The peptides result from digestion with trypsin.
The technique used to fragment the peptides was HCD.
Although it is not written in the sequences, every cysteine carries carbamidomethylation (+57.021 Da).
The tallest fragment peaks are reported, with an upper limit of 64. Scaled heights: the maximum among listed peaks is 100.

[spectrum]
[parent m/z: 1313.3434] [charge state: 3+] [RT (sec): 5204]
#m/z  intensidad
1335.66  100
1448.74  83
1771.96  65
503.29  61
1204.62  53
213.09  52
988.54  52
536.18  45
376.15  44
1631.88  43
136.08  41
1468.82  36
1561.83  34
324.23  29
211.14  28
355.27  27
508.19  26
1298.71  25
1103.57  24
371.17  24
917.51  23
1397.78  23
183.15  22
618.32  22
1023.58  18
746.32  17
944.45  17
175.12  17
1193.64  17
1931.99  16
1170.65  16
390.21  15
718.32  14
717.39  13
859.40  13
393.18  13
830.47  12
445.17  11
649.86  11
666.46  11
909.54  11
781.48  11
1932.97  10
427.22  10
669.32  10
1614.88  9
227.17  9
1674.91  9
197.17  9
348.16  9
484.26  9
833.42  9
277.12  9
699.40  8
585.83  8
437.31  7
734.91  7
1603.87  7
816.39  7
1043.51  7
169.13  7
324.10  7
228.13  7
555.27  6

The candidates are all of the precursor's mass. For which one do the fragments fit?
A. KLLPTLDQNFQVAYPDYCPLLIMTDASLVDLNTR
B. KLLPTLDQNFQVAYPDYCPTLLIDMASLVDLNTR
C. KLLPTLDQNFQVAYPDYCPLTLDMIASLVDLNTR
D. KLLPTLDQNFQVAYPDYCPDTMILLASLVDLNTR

Best fit: A
Matched b and y ions stand at 30 for A, 25 for B, 26 for C and 25 for D.

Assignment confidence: secure, 99%
Peak assignments:
136.08	imm(Y)
169.13	b3-H2O++
175.12	y1
183.15	int. LP-CO
211.14	int. LP
213.09	int. PD
227.17	int. LL
228.13	int. QV
324.10	int. YC
324.23	int. LLP
355.27	b3
371.17	int. CPL
376.15	int. YPD
390.21	y3
427.22	int. PTLD
437.31	int. PLLI
484.26	int. CPLL
503.29	y4
536.18	int. PDYC
555.27	int. PTLDQ
585.83	b10++
618.32	y5
649.86	b11++
666.46	b6
669.32	int. PTLDQN
699.40	b12++
717.39	y6
734.91	b13++
746.32	int. PDYCPL
781.48	b7
830.47	y7
909.54	b8
917.51	y8
988.54	y9
1023.58	b9
1103.57	y10
1170.65	b10
1204.62	y11
1298.71	b11
1335.66	y12
1397.78	b12
1448.74	y13
1468.82	b13
1561.83	y14
1631.88	b14
1674.91	y15
1771.96	y16
1931.99	y17